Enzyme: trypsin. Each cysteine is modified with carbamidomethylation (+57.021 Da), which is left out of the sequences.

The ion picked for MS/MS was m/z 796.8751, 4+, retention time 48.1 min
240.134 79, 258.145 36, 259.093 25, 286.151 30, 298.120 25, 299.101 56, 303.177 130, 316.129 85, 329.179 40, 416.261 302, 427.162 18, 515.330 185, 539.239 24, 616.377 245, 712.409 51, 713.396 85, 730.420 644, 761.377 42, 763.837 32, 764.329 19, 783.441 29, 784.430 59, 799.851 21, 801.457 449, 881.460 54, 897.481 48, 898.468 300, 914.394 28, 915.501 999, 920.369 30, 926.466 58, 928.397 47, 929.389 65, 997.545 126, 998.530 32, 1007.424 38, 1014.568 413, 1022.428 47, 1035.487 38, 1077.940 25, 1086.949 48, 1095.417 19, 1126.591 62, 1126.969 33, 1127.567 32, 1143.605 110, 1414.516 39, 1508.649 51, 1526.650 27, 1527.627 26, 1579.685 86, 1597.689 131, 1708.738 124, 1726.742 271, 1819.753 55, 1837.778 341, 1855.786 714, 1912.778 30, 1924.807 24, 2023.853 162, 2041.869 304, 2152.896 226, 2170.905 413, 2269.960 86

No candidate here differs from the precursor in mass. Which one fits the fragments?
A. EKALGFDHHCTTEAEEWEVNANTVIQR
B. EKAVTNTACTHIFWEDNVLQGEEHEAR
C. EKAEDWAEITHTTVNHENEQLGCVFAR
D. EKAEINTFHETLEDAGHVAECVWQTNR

A - EKALGFDHHCTTEAEEWEVNANTVIQR. Tally of matched b and y ions: 22 for A, 2 for B, 2 for C and 2 for D.

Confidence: very strong
Interpreted peaks: [(915.501, "y8"), (1855.786, "b16"), (730.420, "y6"), (801.457, "y7"), (1014.568, "y9"), (2170.905, "b18"), (1837.778, "b16-18"), (2041.869, "b17"), (416.261, "y3"), (898.468, "y8-17"), (1726.742, "b15"), (616.377, "y5"), (2152.896, "b18-18"), (515.330, "y4"), (2023.853, "b17-18"), (1597.689, "b14"), (303.177, "y2"), (997.545, "y9-17"), (1708.738, "b15-18"), (1143.605, "y10"), (1579.685, "b14-18"), (2269.960, "b19"), (316.129, "EW internal"), (713.396, "y6-17"), (240.134, "b2-18"), (1126.591, "y10-17"), (784.430, "y7-17"), (712.409, "y6-18"), (1508.649, "b13-18"), (897.481, "y8-18"), (928.397, "b16^2"), (761.377, "b7"), (329.179, "b3"), (1035.487, "b9"), (258.145, "b2"), (1126.969, "b19-17^2"), (763.837, "b13^2"), (286.151, "y2-17"), (783.441, "y7-18"), (1526.650, "b13"), (259.093, "EE internal"), (298.120, "EW-18 internal")]